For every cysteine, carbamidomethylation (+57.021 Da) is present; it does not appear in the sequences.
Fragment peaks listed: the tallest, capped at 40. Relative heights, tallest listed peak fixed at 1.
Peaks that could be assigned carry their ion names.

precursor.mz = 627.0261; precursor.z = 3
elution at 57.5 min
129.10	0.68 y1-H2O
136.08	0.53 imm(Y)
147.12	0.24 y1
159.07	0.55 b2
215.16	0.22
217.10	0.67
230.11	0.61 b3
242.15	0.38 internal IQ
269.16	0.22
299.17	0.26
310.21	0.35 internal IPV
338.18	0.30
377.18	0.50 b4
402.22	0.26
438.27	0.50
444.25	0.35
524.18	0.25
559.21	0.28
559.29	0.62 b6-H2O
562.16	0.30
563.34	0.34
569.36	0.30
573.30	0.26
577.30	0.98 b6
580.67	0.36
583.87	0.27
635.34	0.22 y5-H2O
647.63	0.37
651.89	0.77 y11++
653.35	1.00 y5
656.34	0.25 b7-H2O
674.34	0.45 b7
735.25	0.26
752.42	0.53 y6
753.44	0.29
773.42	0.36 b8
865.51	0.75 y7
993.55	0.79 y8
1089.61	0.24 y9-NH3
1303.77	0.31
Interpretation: TGAFSIPVIQIVYETLK
ID confidence: secure, 99%
Not ruled out: none
PTMs: none; Molecular formula: C89H143N19O25; Error: +3.3 ppm; Bonds covered: 11 of 16; Protein match: ATP-dependent RNA helicase DDX1 (DDX1, Q92499); Residues: 53-69; Organism: Homo sapiens; Residues whose order the peaks leave open: T1-G2, S5-I6, Y13-L16

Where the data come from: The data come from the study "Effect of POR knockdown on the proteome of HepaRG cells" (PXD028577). The sample was obtained from Homo sapiens. Recorded for this sample: strain: HepaRG; material: differentiated HepaRG cells. Digestion: trypsin. The peptides were measured on 6550 iFunnel Q-TOF LC/MS.